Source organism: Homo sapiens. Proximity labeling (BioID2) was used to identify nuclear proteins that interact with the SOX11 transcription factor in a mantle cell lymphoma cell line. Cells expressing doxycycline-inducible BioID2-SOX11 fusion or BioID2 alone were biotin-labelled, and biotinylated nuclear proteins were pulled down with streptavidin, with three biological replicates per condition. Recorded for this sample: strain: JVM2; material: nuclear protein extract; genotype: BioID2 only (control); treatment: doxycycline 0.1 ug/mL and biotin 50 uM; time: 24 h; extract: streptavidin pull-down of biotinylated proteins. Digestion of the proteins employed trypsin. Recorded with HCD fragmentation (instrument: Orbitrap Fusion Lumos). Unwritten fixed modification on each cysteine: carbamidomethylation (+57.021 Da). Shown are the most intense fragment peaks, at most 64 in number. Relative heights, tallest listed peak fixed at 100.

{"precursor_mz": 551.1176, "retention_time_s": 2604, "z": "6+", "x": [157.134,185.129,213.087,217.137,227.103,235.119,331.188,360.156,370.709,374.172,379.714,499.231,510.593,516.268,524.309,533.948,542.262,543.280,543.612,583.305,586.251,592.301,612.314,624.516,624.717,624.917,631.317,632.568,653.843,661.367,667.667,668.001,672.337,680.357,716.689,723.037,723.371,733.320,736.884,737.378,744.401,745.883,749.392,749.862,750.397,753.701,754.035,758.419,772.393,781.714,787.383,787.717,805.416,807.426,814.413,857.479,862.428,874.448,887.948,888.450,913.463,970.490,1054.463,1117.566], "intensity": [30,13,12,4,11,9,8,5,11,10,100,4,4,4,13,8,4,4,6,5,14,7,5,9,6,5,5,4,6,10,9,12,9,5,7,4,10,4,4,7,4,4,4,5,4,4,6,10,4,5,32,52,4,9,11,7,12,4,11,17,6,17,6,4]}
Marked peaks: 524.309 = y4, 661.367 = y5 +H, 331.188 = y5++, 758.419 = y6 +P, 379.714 = y6++, 1117.566 = y9 +FPD, 672.337 = y11++ +PE, 185.129 = b2 +AL, 370.709 = y6-H2O++, 612.314 = b12-NH3++, 680.357 = b13-H2O++, 157.134 = a2, 213.087 = int. PD, 227.103 = int. PE, 235.119 = int. PH, 360.156 = int. FPD, 374.172 = int. FPE, 499.231 = int. PHTY, 586.251 = int. PEFPD
Hits: {"ALTAGQNRPHPPHIPSHFPEFPDPHTYIK": "90%"}
Modifications: none
Calculated monoisotopic mass: 3300.6581 Da
Precursor mass error: +1.2 ppm
Explained intensity: 44%
Bonds covered: 6 of 28
Protein's organism: Homo sapiens
Measured neutral mass: 3300.662 Da
Order taken from the database: A1-L2, T3-F18, P19-E20, F21-D23, T26-K29